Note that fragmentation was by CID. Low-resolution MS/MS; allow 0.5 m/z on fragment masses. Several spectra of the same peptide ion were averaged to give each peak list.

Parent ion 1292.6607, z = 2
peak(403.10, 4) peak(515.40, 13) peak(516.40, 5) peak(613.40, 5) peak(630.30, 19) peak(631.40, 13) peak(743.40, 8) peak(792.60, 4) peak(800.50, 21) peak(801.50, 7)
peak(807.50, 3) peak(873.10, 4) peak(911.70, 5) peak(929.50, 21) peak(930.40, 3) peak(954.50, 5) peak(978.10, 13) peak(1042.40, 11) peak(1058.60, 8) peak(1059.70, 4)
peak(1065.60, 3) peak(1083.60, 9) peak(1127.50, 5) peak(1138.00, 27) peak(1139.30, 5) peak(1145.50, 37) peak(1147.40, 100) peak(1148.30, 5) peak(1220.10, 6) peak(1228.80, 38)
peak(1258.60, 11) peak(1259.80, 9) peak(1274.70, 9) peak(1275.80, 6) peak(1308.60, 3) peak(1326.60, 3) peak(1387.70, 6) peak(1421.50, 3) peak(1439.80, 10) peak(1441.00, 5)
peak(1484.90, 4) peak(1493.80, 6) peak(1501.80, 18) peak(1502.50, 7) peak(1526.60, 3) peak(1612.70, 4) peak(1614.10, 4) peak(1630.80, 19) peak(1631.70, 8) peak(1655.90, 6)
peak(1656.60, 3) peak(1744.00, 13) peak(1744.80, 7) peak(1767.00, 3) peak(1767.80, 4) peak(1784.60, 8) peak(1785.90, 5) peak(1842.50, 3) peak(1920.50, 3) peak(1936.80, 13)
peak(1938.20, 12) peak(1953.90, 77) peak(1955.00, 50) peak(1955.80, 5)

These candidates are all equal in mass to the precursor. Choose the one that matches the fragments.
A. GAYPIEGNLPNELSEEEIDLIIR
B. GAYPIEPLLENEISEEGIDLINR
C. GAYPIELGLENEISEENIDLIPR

GAYPIEPLLENEISEEGIDLINR, candidate B.

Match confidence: 99%
Fragment ions:
515.40  y4
630.30  y5
743.40  y6
800.50  y7
929.50  y8
1058.60  y9
1145.50  y10
1258.60  y11
1387.70  y12
1501.80  y13
1630.80  y14
1744.00  y15
1953.90  y17
1042.40  y18++
1147.40  y20++
1228.80  y21++
954.50  b9
1083.60  b10
1326.60  b12
1439.80  b13
1655.90  b15
1127.50  y10-H2O
1065.60  b10-H2O
1308.60  b12-H2O
1767.00  b16-H2O
1767.80  b16-NH3
516.40  y4 13C
801.50  y7 13C
930.40  y8 13C
1059.70  y9 13C
1441.00  b13 13C
1631.70  y14 13C
1744.80  y15 13C